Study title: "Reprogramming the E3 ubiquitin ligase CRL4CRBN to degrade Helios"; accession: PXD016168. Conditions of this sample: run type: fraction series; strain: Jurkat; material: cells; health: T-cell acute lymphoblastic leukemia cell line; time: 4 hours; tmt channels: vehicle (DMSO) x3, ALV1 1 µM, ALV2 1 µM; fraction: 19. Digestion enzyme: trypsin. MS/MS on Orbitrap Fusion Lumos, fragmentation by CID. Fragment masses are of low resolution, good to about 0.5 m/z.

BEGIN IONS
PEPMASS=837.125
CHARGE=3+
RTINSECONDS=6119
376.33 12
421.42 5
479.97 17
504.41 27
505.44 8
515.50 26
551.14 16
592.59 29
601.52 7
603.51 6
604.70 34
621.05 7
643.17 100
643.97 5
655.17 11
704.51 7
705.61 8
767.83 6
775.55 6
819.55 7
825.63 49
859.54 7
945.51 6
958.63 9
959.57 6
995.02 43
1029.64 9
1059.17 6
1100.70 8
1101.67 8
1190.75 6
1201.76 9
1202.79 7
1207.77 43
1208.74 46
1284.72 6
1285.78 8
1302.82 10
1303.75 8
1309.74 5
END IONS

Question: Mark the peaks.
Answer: 376.33 y1, 504.41 y2, 603.51 y3, 704.51 y4, 775.55 y5, 1207.77 y9, 604.70 y9²⁺, 655.17 y10²⁺, 705.61 y11²⁺, 859.54 b7, 958.63 b8, 479.97 b8²⁺, 1029.64 b9, 515.50 b9²⁺, 1100.70 b10, 551.14 b10²⁺, 1201.76 b11, 601.52 b11²⁺, 1302.82 b12, 1190.75 y9-NH3, 592.59 b11-H2O²⁺, 1284.72 b12-H2O, 643.17 b12-H2O²⁺, 505.44 y2 M+1, 959.57 b8 M+1, 1202.79 b11 M+1, 1303.75 b12 M+1

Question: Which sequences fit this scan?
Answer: (tmt)-VASVDSAVAATTPTSM(ox)ATVQK(tmt) [99%]

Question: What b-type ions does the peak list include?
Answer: b7, b8, b9, b10, b11 and b12.